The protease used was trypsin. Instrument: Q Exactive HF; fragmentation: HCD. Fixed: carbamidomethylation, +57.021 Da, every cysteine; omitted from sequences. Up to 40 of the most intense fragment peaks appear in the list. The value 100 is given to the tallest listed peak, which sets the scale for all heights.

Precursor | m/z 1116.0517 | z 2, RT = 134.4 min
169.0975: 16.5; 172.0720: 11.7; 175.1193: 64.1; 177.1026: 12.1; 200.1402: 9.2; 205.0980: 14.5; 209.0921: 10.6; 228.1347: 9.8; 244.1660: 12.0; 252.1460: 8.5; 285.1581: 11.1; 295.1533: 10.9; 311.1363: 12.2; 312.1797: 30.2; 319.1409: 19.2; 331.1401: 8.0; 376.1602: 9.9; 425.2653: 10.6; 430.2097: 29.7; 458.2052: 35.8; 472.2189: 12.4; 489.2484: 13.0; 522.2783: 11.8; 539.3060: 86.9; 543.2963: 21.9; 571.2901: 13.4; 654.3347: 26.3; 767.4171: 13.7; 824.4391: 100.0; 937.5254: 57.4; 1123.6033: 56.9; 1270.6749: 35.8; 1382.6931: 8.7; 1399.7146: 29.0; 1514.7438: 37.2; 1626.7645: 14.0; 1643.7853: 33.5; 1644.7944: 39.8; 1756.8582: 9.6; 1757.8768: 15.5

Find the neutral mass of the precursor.
Neutral mass = 2 × (m/z − 1.00728) = 2230.089 Da.

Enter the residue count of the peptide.
It has 19 residues.

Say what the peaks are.
175.12 -> y1; 312.18 -> y2; 425.27 -> y3; 539.31 -> y4; 654.33 -> y5; 767.42 -> y6; 824.44 -> y7; 937.53 -> y8; 1123.60 -> y9; 1270.67 -> y10; 1399.71 -> y11; 1514.74 -> y12; 1643.79 -> y13; 1756.86 -> y14; 295.15 -> y2-NH3; 522.28 -> y4-NH3; 1382.69 -> y11-NH3; 1626.76 -> y13-NH3; 458.21 -> b5-NH3; 571.29 -> b6-NH3; 172.07 -> internal-GN; 177.10 -> internal-GF-CO; 200.14 -> internal-NL-CO; 205.10 -> internal-GF; 228.13 -> internal-NL; 285.16 -> internal-GNL; 319.14 -> internal-FGN; 376.16 -> internal-GFGN; 1644.79 -> y13 M+1

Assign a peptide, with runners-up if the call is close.
VGFGNLEDEFWLGLDNIHR (99%)

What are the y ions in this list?
y1, y2, y3, y4, y5, y6, y7, y8, y9, y10, y11, y12, y13 and y14.

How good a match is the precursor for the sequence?
The error is +3.6 ppm relative to the theoretical m/z of 1116.0476.

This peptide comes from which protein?
Tenascin R (TNR, A0ABI7WG18), residues 1199 to 1217.